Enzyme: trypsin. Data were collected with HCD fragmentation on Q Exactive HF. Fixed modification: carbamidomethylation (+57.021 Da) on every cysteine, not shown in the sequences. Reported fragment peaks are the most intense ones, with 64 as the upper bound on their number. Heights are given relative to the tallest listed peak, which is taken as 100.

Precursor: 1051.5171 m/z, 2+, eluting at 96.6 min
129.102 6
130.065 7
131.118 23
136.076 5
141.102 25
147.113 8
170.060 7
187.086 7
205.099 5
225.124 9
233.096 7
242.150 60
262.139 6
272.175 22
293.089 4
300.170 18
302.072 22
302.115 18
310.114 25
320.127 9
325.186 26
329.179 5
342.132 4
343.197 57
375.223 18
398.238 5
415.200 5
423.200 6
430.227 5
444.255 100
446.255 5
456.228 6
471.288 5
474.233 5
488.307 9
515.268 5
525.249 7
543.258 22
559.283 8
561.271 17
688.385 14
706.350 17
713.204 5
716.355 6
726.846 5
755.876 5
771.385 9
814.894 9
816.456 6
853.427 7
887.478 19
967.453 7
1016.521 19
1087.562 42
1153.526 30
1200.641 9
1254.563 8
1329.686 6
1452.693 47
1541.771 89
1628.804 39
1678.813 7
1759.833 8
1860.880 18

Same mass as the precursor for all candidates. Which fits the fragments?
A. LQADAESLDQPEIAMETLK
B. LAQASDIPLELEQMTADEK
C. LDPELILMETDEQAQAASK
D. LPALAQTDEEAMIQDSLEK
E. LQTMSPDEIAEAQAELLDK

Option E. Counting the matched b and y ions gives 3 for A, 1 for B, 2 for C, 1 for D and 21 for E.

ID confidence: 99%
Annotated peaks: 129.102 = y1-H2O, 147.113 = y1, 205.099 = int. TM-CO, 225.124 = b2-NH3, 233.096 = int. TM, 242.150 = b2, 262.139 = y2, 302.115 = int. TMS-H2O, 320.127 = int. TMS, 325.186 = b3-H2O, 343.197 = b3, 375.223 = y3, 456.228 = b4-H2O, 471.288 = y4-NH3, 474.233 = b4, 488.307 = y4, 543.258 = b5-H2O, 561.271 = b5, 688.385 = y6, 771.385 = y14++, 814.894 = y15++, 816.456 = y7, 887.478 = y8, 1016.521 = y9, 1087.562 = y10, 1200.641 = y11, 1329.686 = y12, 1541.771 = y14, 1628.804 = y15, 1759.833 = y16, 1860.880 = y17